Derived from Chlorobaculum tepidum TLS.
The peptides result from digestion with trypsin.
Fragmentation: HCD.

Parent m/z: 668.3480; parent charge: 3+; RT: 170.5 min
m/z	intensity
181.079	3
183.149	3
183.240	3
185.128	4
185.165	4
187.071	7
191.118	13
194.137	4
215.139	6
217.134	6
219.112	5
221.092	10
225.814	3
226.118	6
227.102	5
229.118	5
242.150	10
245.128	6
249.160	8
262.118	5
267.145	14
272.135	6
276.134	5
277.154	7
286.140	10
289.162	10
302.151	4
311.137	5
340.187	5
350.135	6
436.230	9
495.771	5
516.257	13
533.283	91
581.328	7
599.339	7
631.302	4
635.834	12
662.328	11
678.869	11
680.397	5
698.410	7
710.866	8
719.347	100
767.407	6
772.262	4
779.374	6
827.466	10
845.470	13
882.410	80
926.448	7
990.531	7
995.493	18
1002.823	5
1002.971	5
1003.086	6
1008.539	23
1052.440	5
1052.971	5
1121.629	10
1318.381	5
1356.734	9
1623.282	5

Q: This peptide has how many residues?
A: 16 residues in total.

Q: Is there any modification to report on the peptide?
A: No, there is none to report.

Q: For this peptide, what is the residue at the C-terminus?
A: The residue is arginine (R).

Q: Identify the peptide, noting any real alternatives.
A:
1. ELDKLVFYLYGEPFNR, 99%

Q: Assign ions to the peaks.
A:
289.162,y2
436.230,y3
533.283,y4
267.145,y4++
662.328,y5
719.347,y6
882.410,y7
995.493,y8
599.339,b5
698.410,b6
845.470,b7
1008.539,b8
1121.629,b9
272.135,y2-NH3
516.257,y4-NH3
581.328,b5-H2O
680.397,b6-H2O
827.466,b7-H2O
990.531,b8-H2O
495.771,b8-H2O++
215.139,a2
187.071,GE internal
217.134,PF-CO internal
221.092,YG internal
227.102,EP internal
229.118,LD internal
245.128,PF internal
249.160,YL-CO internal
262.118,FN internal
277.154,YL internal
311.137,FY internal
350.135,YGE internal

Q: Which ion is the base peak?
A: Ion y6 is the peak at m/z 719.347: the last 6 residues (GEPFNR), charge 1+.